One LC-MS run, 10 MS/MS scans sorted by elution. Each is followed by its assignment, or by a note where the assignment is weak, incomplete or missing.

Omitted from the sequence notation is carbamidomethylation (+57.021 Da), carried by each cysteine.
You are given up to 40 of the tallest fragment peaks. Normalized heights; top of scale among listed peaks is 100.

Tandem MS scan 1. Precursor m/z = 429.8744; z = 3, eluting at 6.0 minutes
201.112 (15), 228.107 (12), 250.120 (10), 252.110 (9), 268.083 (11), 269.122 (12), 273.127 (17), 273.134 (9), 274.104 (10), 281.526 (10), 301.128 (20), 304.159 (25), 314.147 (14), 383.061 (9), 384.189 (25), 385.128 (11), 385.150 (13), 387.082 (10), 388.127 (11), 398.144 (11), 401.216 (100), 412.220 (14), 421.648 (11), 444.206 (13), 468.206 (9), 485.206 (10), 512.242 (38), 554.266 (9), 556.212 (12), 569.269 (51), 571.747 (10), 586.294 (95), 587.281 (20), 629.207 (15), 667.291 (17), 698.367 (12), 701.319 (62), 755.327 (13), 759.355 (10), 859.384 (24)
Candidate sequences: unassigned

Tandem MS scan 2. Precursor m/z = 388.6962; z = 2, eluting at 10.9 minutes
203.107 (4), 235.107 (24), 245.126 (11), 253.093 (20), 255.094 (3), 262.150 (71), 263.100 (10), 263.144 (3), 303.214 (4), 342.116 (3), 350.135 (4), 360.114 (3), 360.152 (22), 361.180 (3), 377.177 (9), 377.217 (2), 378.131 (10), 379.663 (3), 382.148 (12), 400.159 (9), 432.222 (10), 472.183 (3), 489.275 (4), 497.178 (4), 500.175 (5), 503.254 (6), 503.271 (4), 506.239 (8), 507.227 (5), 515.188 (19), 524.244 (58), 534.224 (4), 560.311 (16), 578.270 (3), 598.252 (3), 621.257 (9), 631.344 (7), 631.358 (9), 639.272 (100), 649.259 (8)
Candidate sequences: none found

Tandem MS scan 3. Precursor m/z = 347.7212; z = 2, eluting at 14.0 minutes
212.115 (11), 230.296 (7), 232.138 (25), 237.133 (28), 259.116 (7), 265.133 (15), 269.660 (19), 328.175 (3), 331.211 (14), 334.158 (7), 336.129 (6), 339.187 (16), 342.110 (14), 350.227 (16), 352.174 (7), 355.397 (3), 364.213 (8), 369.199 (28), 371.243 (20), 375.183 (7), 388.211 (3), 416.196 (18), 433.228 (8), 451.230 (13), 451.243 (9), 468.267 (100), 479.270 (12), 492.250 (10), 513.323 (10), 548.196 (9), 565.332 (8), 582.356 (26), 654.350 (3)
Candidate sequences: none found

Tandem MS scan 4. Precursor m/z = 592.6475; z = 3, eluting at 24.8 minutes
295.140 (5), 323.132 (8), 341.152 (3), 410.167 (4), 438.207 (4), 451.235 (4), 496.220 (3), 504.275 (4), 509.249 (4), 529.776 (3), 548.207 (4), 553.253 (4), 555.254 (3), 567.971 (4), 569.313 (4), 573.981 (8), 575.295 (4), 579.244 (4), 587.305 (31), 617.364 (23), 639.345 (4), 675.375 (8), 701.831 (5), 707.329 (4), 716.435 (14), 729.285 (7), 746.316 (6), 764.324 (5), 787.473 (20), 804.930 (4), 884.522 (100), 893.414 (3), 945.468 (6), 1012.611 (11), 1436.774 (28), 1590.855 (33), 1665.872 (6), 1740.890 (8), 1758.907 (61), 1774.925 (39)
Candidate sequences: unassigned

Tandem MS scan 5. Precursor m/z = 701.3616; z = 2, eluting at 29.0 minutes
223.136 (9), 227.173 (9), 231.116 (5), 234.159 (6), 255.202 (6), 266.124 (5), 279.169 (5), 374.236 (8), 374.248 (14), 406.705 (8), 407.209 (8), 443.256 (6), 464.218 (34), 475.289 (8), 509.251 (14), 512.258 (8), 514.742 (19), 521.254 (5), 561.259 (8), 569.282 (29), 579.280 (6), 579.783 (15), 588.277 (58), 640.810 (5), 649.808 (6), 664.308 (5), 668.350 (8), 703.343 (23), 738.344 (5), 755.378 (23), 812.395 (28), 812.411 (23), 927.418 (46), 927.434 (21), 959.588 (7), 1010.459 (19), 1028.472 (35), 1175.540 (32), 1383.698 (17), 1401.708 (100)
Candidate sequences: not identified

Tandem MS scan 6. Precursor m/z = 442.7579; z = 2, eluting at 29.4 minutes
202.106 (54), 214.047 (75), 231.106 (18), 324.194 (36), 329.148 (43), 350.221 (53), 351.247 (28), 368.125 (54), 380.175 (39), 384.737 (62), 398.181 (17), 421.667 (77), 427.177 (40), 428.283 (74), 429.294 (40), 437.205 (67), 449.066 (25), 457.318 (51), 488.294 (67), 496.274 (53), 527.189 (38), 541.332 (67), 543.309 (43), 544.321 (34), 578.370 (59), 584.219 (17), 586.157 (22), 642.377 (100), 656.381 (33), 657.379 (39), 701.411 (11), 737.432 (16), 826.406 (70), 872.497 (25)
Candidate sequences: unassigned

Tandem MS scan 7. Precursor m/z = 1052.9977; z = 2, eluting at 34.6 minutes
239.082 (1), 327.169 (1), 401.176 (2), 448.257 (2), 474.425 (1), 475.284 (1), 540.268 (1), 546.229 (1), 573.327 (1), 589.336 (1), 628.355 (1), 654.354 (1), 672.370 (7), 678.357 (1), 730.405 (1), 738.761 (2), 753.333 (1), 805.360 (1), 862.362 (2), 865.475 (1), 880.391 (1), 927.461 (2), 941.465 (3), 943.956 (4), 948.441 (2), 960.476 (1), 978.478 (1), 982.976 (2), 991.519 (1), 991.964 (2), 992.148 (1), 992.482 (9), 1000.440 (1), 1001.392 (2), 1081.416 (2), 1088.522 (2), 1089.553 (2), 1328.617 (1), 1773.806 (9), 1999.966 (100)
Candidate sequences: no reliable match

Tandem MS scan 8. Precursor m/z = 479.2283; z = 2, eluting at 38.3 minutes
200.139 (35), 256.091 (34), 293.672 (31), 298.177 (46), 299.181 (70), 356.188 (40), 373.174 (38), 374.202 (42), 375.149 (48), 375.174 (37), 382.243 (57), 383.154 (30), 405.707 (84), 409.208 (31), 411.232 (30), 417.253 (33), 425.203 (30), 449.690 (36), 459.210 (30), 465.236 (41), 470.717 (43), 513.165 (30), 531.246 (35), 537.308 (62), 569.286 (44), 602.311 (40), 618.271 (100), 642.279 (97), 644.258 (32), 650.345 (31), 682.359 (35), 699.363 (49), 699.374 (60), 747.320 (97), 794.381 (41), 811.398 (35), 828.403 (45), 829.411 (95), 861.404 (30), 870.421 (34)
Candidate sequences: unidentified

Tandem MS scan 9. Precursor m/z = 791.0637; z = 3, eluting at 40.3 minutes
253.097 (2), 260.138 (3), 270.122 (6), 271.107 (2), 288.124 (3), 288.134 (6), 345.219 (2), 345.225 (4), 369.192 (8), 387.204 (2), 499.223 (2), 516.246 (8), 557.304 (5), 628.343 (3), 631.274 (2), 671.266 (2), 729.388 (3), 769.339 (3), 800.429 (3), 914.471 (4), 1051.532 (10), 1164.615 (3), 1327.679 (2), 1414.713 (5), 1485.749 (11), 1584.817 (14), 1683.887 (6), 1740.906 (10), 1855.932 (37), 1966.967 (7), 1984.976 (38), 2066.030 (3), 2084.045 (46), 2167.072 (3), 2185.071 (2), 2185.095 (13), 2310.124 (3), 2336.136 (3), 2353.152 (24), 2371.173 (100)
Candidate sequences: unidentified
Some peaks fit a peptide that may have been co-isolated: WTVENGVVASYIHNATAPDLGR, charge 3, m/z 790.73; its peaks: b2 = 288.13, y3 = 345.23, b3 = 387.20, b4 = 516.25, y5 = 557.30, y6 = 628.34, y7 = 729.39, y8 = 800.43, y9 = 914.47, y10 = 1051.53, y11 = 1164.62, y12 = 1327.68, y13 = 1414.71, y14 = 1485.75, y15 = 1584.82, y16 = 1683.89, y17 = 1740.91

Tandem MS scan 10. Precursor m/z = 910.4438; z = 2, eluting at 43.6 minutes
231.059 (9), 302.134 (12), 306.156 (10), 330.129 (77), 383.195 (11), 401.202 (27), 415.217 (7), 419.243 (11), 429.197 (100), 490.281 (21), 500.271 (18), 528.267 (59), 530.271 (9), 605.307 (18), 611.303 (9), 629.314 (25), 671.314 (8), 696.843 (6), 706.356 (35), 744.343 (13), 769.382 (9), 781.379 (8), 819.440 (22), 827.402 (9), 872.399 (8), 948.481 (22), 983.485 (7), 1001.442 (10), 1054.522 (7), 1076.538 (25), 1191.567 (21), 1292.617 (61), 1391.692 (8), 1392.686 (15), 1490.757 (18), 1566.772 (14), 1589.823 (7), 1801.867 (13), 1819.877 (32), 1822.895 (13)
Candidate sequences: unassigned

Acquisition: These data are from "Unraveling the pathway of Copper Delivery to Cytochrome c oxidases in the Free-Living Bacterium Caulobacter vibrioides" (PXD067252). Derived from Caulobacter vibrioides NA1000. The peptides result from digestion with trypsin. Spectra were acquired on timsTOF Pro.